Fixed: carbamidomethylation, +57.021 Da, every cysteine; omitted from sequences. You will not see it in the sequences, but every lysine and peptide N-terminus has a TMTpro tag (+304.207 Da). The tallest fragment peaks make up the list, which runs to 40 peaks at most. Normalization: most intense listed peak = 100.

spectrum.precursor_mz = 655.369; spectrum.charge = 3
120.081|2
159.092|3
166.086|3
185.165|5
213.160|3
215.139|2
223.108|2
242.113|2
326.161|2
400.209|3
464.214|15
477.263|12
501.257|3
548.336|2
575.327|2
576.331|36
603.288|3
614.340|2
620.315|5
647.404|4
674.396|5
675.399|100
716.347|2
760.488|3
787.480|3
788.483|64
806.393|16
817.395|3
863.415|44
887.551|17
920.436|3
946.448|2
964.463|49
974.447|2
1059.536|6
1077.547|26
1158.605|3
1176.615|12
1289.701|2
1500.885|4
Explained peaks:
* 166.086 = y1 +F
* 223.108 = y2 +G
* 464.214 = y5 +PGS
* 620.315 = y6 +R
* 806.393 = y7 +W
* 863.415 = y8 +G
* 964.463 = y9 +T
* 1077.547 = y10 +L
* 1176.615 = y11 +V
* 1289.701 = y12 +I
* 477.263 = b2 +GD
* 576.331 = b3 +V
* 675.399 = b4 +V
* 788.483 = b5 +I
* 887.551 = b6 +V
* 1500.885 = b11
* 603.288 = y6-NH3
* 946.448 = y9-H2O
* 1059.536 = y10-H2O
* 1158.605 = y11-H2O
* 548.336 = a3
* 647.404 = a4
* 760.488 = a5
* 185.165 = int(VI-CO)
* 213.160 = int(VI)
* 215.139 = int(LT)
* 242.113 = int(PGS)
* 400.209 = int(GWR)
* 501.257 = int(TGWR)
* 120.081 = imm F
* 159.092 = imm W
Call: GDVVIVLTGWRPGSGF - almost certain, 99%
Elemental formula: C85[13C]7H143N21[15N]2O24 | Theoretical neutral mass: 1963.0852 Da | Intensity explained: 95% | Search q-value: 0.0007 | Observed mass: 1963.085 Da

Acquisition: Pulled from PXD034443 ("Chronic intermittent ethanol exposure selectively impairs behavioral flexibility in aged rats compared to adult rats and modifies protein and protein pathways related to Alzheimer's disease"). The sample is from Rattus norvegicus. Experimental condition: material: hippocampus; time: young adult (8 weeks old at start); tmt mix: ethanol gavage and water gavage rats; fraction: 18. Protein digestion was performed with trypsin. The spectra were recorded on Q Exactive HF.